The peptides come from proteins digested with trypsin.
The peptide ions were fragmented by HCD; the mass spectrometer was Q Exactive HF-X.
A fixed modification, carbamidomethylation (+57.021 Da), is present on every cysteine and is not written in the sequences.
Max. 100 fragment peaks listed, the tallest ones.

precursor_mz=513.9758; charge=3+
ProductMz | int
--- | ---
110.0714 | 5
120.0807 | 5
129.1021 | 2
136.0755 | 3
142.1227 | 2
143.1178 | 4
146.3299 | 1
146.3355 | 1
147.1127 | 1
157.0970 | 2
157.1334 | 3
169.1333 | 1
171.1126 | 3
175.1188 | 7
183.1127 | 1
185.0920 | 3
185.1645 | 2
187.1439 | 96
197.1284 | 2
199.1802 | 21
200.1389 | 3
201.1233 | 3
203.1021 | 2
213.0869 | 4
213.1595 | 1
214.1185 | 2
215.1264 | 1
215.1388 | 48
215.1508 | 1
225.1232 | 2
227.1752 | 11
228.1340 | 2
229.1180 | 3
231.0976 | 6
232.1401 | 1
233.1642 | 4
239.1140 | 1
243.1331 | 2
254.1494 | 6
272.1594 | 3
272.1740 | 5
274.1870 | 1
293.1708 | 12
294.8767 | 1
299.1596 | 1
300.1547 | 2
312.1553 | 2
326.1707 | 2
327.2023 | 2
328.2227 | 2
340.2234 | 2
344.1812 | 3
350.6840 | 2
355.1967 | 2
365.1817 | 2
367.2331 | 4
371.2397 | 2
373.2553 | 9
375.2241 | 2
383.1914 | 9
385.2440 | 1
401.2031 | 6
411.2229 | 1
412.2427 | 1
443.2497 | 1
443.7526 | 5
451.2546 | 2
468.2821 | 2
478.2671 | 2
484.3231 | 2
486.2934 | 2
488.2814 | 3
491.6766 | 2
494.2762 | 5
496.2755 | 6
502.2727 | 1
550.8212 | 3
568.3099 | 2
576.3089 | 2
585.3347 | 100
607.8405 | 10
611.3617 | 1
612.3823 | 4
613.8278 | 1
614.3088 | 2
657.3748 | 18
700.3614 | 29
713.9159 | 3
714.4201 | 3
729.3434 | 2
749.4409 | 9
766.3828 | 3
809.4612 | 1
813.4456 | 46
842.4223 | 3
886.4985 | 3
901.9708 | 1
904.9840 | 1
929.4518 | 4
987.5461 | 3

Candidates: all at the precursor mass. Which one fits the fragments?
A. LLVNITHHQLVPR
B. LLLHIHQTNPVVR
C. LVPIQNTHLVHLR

A
Matched ions (b and y): 16 for A, 7 for B and 3 for C.

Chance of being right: 0.99
Identified fragments: y1 +R 175.12 | y2 +P 272.17 | y3 +V 371.24 | y4 +L 484.32 | y5 +Q 612.38 | y6 +H 749.44 | y6^2 375.22 | y7 +H 886.50 | y7^2 443.75 | y8 +T 987.55 | y8^2 494.28 | y9^2 +I 550.82 | y10^2 +N 607.84 | y11^2 +V 657.37 | y12^2 +L 713.92 | b2 +LL 227.18 | a2 199.18 | internal-LVN 327.20 | immonium H 110.07 | y12^2 M+1 714.42